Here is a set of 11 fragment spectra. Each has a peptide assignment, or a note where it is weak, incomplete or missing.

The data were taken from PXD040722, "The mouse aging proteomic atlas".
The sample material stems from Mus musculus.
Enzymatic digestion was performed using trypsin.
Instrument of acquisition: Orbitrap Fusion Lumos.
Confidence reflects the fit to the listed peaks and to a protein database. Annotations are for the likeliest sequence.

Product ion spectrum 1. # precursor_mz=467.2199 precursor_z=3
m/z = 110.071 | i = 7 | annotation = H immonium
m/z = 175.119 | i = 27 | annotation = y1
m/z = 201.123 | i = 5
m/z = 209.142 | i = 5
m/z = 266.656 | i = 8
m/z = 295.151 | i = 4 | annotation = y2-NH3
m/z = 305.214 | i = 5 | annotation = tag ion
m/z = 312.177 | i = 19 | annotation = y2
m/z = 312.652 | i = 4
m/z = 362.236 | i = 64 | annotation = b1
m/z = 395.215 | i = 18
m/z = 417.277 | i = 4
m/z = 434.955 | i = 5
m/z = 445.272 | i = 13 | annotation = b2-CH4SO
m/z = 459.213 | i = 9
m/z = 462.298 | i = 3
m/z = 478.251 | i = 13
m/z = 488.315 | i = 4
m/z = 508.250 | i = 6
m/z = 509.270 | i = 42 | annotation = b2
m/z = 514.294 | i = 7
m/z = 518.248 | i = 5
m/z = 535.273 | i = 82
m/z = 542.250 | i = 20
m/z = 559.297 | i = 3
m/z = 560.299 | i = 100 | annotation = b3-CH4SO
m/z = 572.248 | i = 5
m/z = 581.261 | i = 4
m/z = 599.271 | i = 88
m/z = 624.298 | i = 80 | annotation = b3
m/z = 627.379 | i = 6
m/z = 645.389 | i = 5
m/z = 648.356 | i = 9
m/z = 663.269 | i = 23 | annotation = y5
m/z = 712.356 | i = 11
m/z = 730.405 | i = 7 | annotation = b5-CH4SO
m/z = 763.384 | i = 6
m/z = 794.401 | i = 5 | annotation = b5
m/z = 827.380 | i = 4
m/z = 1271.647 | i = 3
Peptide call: (tmtpro)-GM(ox)DLGMM(diox)HR (0.45); (tmtpro)-GM(ox)DLGM(diox)MHR (0.45)
Protein match: Translation initiation factor IF-3, mitochondrial (Mtif3, Q9CZD5); Position in protein: 91-99

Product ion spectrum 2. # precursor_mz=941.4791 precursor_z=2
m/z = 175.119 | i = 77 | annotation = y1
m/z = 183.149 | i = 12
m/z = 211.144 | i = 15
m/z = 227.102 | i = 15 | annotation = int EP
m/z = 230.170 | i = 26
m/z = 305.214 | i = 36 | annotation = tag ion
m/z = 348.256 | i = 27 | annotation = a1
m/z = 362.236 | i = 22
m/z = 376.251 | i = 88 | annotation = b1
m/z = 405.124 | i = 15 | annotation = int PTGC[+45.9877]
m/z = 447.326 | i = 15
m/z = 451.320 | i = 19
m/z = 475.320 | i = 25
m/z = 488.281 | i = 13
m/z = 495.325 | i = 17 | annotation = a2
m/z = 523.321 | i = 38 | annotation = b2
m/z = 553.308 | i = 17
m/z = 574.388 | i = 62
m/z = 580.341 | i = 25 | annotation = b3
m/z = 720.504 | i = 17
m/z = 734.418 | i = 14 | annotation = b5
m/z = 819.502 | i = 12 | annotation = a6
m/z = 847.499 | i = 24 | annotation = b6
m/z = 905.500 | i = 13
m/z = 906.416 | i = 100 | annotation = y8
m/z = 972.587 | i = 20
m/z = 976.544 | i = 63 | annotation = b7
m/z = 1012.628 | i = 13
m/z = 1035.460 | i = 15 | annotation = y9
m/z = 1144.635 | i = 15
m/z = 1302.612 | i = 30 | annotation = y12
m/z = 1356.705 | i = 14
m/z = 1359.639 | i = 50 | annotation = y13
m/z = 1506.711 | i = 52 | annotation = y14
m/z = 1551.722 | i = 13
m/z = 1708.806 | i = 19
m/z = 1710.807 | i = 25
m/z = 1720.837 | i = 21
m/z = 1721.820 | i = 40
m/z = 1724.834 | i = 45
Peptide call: [+304.2071]-AFGPGLEPTGC[+45.9877]IVDR (0.90)
Protein match: Filamin-C (Flnc, Q8VHX6); Position in protein: 673-687

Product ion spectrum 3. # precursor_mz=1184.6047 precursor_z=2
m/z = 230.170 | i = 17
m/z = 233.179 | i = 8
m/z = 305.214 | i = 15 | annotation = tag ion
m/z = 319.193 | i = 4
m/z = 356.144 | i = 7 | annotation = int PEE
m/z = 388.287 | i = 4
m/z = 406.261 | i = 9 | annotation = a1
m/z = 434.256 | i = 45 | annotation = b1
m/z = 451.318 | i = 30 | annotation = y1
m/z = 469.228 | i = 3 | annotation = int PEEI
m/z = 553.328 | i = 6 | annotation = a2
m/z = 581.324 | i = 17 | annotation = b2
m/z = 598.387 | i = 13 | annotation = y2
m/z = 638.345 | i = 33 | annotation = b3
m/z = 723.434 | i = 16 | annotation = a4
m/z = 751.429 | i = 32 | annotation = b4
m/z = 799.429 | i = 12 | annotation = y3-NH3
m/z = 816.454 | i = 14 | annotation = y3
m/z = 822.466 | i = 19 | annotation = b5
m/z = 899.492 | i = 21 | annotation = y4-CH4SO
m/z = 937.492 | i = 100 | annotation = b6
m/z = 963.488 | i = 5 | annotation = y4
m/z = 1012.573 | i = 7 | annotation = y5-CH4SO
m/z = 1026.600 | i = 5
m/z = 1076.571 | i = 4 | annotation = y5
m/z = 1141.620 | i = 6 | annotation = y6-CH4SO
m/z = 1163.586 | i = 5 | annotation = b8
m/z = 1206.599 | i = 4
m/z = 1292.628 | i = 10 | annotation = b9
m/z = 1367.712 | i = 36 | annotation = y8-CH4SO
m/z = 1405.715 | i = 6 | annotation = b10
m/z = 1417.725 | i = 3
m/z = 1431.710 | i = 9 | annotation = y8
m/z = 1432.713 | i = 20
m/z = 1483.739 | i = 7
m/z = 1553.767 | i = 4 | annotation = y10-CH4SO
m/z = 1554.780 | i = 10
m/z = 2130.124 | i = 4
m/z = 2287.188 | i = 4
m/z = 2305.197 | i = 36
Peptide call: (tmtpro)-EFGIADPEEIM(ox)W(diox)FK(tmtpro) (0.90)
Precursor error: -0.2 ppm

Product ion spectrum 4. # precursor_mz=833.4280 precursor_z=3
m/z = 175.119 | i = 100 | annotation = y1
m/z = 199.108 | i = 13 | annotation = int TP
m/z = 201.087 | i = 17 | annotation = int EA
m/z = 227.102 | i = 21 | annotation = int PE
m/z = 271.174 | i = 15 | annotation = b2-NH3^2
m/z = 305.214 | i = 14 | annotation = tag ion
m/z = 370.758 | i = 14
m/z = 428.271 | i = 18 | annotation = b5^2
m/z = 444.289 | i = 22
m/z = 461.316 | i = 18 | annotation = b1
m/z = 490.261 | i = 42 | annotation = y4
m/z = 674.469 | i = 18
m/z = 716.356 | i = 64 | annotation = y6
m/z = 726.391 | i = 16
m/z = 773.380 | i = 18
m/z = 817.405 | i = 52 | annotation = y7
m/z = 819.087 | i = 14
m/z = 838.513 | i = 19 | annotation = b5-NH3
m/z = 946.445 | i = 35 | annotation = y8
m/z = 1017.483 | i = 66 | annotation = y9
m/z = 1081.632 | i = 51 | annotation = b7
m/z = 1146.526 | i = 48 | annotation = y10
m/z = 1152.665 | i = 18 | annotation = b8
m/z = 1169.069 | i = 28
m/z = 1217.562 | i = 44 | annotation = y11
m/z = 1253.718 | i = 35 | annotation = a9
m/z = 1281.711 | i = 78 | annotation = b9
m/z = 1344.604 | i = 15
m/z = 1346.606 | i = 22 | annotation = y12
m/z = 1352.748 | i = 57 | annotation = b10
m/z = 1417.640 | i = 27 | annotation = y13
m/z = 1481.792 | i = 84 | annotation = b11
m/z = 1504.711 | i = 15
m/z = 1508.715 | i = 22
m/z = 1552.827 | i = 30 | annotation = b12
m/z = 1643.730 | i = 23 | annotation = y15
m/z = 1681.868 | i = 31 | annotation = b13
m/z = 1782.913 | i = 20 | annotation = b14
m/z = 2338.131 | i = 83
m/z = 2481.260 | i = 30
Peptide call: (tmtpro)-RPPLSPEAEAEAETPETVDR (0.99)
Precursor error: +0.0 ppm; Protein match: Ribonucleoprotein PTB-binding 1 (Raver1, Q9CW46); Position in protein: 10-29

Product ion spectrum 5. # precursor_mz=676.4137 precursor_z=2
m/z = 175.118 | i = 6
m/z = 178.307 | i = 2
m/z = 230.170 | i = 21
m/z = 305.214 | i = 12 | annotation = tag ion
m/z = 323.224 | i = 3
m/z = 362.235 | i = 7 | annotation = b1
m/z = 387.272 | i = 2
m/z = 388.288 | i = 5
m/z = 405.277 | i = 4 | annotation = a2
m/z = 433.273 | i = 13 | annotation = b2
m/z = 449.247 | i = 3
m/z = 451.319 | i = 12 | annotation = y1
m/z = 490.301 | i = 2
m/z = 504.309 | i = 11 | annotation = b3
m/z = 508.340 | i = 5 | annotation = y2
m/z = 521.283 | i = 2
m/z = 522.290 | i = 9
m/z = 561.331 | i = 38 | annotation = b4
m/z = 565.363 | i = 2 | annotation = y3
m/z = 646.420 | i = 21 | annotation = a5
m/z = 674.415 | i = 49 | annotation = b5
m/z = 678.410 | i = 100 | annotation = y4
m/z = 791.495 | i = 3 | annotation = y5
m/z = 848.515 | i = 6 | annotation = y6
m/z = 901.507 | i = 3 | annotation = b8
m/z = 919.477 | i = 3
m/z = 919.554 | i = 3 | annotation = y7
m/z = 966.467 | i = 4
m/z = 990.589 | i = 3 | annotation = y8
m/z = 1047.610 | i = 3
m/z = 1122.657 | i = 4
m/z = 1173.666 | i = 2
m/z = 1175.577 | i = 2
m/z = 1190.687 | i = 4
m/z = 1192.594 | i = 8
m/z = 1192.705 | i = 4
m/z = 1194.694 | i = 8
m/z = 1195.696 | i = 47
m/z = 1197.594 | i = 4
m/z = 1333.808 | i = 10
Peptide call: (tmtpro)-GAAGIP(ox)GGK(tmtpro) (0.90)
Precursor error: +0.9 ppm; Protein match: Collagen alpha-2(I) chain (Col1a2, Q01149); Position in protein: 652-660

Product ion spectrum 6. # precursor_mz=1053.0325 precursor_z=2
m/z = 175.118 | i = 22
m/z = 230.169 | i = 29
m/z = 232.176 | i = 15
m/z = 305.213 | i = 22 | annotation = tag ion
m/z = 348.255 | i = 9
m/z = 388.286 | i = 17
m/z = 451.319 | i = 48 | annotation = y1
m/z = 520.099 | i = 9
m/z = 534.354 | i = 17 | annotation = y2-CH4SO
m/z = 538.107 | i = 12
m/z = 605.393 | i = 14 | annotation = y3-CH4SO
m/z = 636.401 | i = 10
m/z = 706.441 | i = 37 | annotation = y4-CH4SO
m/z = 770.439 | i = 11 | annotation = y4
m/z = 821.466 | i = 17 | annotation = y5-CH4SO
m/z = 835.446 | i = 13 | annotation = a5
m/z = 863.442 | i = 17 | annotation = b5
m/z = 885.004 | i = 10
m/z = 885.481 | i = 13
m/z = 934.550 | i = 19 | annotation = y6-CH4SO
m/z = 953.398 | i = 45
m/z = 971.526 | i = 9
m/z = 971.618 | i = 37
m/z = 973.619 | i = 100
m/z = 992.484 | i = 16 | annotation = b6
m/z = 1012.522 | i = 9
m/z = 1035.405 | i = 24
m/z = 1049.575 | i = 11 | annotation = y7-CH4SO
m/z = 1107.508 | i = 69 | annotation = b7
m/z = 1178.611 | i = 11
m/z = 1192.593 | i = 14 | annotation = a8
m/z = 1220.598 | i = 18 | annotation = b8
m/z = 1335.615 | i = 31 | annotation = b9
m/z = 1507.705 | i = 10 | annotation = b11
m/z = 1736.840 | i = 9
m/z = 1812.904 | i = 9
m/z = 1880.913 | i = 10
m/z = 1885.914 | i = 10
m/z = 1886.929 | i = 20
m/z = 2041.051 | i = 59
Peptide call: (tmtpro)-GDASK(succ)EDIDTAM(ox)K(tmtpro) (0.90)
Precursor error: +0.6 ppm; Protein match: Hydroxyacyl-coenzyme A dehydrogenase, mitochondrial (Hadh, Q61425); Position in protein: 237-249

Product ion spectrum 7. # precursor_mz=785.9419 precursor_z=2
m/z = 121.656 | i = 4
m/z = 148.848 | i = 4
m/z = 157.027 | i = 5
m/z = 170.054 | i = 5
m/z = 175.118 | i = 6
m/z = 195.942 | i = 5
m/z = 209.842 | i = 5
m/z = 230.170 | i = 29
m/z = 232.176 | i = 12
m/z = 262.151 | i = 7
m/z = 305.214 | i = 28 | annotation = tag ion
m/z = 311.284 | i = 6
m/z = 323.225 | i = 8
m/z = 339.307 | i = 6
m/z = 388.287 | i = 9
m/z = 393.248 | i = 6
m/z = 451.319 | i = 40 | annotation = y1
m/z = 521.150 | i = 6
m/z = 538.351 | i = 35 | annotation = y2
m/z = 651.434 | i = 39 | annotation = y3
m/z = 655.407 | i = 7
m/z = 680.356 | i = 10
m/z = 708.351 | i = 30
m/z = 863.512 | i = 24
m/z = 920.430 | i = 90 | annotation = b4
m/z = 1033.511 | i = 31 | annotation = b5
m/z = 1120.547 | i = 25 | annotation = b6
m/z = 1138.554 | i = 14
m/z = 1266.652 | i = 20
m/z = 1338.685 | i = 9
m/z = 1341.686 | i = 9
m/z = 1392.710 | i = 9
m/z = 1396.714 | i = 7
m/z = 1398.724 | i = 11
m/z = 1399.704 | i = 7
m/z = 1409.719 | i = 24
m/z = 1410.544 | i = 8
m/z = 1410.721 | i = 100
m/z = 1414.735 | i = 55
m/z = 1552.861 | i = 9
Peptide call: (tmtpro)-W(kyn)YFDLSK(tmtpro) (0.80); something unlisted (0.20)

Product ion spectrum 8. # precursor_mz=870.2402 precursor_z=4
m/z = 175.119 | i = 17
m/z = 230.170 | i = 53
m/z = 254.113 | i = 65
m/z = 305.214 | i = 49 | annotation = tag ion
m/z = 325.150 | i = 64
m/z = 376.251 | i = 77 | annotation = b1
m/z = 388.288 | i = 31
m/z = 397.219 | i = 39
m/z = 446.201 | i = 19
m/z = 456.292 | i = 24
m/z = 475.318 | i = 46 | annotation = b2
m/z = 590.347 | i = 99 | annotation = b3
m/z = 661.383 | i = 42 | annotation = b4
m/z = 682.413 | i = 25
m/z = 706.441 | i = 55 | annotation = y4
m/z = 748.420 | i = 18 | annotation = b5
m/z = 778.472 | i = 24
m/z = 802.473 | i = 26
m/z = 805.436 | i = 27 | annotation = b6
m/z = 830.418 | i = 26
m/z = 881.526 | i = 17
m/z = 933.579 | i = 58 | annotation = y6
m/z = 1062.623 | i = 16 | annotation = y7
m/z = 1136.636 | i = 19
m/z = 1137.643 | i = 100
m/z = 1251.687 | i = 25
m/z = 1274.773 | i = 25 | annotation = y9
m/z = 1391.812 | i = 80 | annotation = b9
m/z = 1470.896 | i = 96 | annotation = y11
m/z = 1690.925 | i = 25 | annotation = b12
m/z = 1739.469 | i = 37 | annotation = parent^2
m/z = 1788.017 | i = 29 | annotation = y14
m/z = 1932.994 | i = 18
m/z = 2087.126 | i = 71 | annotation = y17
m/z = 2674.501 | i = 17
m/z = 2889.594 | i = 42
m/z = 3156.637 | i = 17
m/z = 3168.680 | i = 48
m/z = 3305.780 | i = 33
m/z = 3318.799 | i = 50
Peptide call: (tmtpro)-AVN(deam)ASGPGK(tmtpro)PSDTSEPVLVEARPGTK(tmtpro) (0.99)
Precursor error: +0.6 ppm; Protein match: Myomesin 2 (Myom2, Q14BI5); Position in protein: 889-914

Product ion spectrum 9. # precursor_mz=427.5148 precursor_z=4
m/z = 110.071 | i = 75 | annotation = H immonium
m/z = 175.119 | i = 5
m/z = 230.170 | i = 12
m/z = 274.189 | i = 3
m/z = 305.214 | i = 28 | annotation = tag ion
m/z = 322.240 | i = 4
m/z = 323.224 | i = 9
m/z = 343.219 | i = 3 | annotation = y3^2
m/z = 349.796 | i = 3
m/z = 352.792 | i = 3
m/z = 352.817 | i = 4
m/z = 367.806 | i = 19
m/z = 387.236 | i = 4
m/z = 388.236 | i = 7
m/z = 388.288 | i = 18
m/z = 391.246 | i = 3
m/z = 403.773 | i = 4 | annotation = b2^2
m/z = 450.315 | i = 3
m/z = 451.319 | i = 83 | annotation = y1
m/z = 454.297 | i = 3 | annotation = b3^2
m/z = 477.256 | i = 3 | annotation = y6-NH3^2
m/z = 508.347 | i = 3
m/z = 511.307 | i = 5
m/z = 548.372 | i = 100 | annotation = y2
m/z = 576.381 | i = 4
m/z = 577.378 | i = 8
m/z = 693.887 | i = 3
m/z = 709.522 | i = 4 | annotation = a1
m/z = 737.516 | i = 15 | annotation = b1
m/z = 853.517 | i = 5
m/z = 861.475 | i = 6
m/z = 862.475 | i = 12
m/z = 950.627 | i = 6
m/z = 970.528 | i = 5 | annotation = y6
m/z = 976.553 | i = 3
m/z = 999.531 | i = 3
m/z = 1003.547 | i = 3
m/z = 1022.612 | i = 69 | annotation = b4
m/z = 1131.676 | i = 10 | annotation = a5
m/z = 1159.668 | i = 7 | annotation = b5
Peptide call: (tmtpro)-K(tmtpro)S(-h2o)TDHPK(tmtpro) (0.80); (tmtpro)-K(tmtpro)ST(-h2o)DHPK(tmtpro) (0.05); something unlisted (0.15)

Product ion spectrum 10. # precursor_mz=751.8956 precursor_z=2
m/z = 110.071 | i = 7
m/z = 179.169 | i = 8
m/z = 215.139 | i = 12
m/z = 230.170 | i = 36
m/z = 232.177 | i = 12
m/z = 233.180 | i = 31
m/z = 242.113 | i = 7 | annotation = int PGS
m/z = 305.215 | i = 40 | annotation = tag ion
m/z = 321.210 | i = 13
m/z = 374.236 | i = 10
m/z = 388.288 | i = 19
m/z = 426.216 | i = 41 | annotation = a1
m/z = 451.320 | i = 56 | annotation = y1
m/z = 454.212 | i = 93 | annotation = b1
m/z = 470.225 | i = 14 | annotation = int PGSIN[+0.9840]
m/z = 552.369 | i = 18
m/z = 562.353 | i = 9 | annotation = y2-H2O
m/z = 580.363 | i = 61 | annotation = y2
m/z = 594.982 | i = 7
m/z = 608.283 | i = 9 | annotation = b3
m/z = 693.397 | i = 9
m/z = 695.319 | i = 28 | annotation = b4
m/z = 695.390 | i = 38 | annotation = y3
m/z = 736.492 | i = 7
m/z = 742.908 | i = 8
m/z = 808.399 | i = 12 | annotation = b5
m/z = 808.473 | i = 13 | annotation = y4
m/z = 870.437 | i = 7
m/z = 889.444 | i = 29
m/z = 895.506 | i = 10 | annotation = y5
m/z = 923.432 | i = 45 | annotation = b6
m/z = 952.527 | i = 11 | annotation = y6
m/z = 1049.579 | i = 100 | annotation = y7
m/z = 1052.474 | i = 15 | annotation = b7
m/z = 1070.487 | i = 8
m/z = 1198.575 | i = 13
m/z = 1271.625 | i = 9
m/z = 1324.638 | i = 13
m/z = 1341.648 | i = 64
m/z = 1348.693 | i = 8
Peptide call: [+304.2071]-C[+45.9877]PGSIN[+0.9840]EK[+304.2071] (0.90)
Protein match: SPARC-related modular calcium-binding protein 2 (Smoc2, Q8CD91); Position in protein: 153-160

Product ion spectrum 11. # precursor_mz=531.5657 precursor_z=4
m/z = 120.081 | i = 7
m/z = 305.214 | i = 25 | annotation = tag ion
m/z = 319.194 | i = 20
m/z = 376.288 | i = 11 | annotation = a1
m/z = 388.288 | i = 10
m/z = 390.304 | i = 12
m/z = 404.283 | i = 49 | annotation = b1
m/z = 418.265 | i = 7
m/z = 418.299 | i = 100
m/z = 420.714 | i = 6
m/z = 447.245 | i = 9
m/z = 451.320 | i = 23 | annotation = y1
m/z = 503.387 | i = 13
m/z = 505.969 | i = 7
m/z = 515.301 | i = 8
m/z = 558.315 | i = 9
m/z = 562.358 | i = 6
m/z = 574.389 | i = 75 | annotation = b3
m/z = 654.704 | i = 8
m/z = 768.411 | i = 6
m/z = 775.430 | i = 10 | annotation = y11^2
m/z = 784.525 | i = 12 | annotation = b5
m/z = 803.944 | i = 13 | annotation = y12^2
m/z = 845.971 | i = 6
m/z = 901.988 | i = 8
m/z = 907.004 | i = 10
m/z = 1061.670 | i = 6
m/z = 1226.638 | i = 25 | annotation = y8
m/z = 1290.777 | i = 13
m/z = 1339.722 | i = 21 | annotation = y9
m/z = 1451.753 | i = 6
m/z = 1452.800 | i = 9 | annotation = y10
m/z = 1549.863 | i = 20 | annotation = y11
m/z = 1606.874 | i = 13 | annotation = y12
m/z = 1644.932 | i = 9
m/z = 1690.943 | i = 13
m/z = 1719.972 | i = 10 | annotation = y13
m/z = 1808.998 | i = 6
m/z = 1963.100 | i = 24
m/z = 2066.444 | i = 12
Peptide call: (tmtpro)-VLGPLIGVQVPQEK(tmtpro) + a calcium ion in place of two protons (+37.947 Da) (site open) (0.90)
Protein match: Glutathione S-transferase theta-2 (Gstt2, Q61133); Position in protein: 118-131